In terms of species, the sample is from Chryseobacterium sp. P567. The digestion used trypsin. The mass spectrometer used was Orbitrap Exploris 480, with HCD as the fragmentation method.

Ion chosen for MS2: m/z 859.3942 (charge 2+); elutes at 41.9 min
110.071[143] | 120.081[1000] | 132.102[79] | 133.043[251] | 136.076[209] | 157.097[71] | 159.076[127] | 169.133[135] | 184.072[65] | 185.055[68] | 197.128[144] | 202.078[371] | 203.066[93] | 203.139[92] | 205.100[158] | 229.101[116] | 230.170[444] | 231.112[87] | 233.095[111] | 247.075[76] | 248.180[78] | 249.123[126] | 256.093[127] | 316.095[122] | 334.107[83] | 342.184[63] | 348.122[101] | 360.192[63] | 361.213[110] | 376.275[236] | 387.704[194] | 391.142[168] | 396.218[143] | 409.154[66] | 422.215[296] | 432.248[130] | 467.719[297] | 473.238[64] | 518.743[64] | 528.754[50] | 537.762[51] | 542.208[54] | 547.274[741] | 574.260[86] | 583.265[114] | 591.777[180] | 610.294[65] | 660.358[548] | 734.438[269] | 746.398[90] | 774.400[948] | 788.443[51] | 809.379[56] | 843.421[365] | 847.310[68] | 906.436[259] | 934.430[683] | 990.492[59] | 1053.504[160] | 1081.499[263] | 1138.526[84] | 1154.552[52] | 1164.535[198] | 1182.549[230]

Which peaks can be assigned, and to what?
120.08	Imm-F
132.10	y1
133.04	Imm-C(cam)
159.08	int SA
185.06	int DS-H2O
203.07	int DS
203.14	y2
205.10	int TM-CO
230.17	intact tag
231.11	int FT-H2O
233.10	int TM
247.08	int MD
249.12	int FT
316.10	int MDS-H2O
334.11	int MDS
348.12	int TMD
361.21	b1
391.14	int C[Carbamidomethyl]FT-H2O
409.15	int C[Carbamidomethyl]FT
432.25	b2
547.27	b3
660.36	b4
774.40	b5
906.44	a6
934.43	b6
1053.50	a7
1081.50	b7
1154.55	a8
1164.54	b8-H2O
1182.55	b8

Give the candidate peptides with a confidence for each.
[TMT6plex]-MADLNC[Carbamidomethyl]FTMDSAL - 99%